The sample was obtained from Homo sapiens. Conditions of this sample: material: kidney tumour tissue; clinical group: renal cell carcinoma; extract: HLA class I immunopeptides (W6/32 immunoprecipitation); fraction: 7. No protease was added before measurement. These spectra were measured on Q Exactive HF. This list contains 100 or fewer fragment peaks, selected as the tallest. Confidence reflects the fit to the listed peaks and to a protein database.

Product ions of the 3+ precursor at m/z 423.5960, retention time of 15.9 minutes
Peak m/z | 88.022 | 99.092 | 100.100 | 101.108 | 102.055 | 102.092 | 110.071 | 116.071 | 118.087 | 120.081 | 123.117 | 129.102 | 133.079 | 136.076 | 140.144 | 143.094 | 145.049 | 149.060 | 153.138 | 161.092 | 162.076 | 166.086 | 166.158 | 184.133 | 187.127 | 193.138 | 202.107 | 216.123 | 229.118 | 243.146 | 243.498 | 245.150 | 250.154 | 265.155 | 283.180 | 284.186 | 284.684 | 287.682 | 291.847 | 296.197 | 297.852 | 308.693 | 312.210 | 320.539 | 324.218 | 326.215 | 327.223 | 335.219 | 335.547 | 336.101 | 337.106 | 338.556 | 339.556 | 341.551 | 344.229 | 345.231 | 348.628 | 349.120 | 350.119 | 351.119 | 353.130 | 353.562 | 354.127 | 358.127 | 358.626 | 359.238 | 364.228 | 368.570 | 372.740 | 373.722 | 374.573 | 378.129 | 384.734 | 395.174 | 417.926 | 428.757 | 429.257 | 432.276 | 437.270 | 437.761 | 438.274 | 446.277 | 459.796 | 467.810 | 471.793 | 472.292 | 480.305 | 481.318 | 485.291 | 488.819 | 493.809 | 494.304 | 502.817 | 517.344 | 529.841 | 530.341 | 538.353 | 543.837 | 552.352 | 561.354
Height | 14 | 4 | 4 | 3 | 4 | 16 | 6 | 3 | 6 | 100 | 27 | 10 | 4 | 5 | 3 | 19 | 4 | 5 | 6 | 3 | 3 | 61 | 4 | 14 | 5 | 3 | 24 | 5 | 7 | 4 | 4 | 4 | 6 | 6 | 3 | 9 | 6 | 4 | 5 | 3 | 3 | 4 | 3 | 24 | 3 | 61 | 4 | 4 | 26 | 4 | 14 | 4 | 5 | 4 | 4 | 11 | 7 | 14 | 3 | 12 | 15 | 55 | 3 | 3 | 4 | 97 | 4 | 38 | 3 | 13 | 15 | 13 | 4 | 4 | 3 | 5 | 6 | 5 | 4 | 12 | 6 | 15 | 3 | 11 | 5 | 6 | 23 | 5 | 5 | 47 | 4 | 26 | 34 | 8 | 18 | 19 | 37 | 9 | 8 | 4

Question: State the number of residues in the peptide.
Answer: It has 9 residues.

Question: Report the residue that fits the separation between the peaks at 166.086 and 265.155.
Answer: The interval measures 99.069 and matches valine (V), residue mass 99.068.

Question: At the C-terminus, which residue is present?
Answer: Phenylalanine [F].

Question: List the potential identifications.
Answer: RRFRKFLVF (fairly confident, 95%)

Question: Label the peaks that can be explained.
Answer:
| m/z | ion |
|---|---|
| 120.08 | imm F |
| 166.09 | y1 |
| 502.82 | b7(2+) |
| 494.30 | b7-NH3(2+) |
| 446.28 | b6(2+) |
| 437.76 | b6-NH3(2+) |
| 543.84 | b8-NH3(2+) |
| 552.35 | b8(2+) |
| 265.16 | y2 |
| 364.23 | b5-NH3(2+) |
| 437.27 | b6-H2O(2+) |
| 493.81 | b7-H2O(2+) |
| 308.69 | b4(2+) |
| 101.11 | imm K |
| 372.74 | b5(2+) |

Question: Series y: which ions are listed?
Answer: y1 and y2.

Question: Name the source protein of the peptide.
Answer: Rab GDP dissociation inhibitor alpha (GDI1, P31150), residues 138 to 146.